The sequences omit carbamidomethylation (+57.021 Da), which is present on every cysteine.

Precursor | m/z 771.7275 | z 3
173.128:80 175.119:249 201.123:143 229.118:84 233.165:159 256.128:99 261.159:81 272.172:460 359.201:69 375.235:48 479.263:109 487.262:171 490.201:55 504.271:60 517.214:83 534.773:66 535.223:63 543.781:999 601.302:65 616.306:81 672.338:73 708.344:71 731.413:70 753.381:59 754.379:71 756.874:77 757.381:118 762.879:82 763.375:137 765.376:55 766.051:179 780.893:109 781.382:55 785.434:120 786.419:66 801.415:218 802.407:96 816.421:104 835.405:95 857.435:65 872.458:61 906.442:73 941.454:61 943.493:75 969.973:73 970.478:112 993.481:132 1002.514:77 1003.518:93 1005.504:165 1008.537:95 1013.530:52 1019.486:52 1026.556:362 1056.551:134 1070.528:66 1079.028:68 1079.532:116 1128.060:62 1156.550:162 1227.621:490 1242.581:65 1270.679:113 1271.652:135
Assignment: RFPAEALPMVDERPAEEVTR (0.99)
Modified residues: none
Calculated monoisotopic mass: 2312.1583 Da
Bond coverage: 12 of 19
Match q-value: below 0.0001
Protein's organism: Frankia alni
Residues the ladder does not order: P3-E5, P8-M9, V10-D11, P14-E16, V18-T19
Marked peaks: internal-VT-CO at 173.128 | y1 at 175.119 | internal-VT at 201.123 | internal-EV at 229.118 | y3 at 375.235 | y8^2 at 479.263 | y4 at 504.271 | y9-H2O^2 at 534.773 | y9^2 at 543.781 | b5 at 601.302 | y5-NH3 at 616.306 | b6 at 672.338 | b13^2 at 756.874 | b13^2+i at 757.381 | precursor-NH3^3 at 766.051 | b7 at 785.434 | y7 at 801.415 | b17^2 at 969.973 | b17^2+i at 970.478 | y18^2 at 1005.504 | b9 at 1013.530 | y19-NH3^2 at 1070.528 | y19^2 at 1079.028 | y19^2+i at 1079.532 | b11 at 1227.621

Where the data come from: Origin (species): Frankia alni ACN14a. The sample: strain: ACN14a. The sample was digested using trypsin. The peptides were measured on Q Exactive.